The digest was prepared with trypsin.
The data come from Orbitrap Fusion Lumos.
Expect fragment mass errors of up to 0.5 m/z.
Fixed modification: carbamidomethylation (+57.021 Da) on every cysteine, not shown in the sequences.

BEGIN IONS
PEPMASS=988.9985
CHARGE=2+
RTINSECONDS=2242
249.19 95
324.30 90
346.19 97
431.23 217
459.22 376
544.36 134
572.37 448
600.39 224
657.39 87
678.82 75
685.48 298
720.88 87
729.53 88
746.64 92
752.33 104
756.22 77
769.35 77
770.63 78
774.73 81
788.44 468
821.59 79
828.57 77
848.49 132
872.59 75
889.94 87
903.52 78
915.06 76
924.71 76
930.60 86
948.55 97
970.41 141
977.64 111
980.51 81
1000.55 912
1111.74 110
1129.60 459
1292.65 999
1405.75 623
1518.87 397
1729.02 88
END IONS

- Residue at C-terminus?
  Arginine (R)

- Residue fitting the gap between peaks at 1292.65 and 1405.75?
  Spacing 113.10 -> leucine or isoleucine (L/I), residue mass 113.08.

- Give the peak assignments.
  600.39: y6, 788.44: y8, 903.52: y9, 1000.55: y10, 1129.60: y11, 1292.65: y12, 1405.75: y13, 1518.87: y14, 1729.02: y16, 249.19: b2, 346.19: b3, 459.22: b4, 572.37: b5, 685.48: b6, 848.49: b7, 977.64: b8, 770.63: y8-H2O, 924.71: y17-H2O^2, 431.23: a4, 544.36: a5, 657.39: a6

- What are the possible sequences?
  1. [Gln->pyro-Glu]-QHPILLYEPDGMPGTLGR 0.99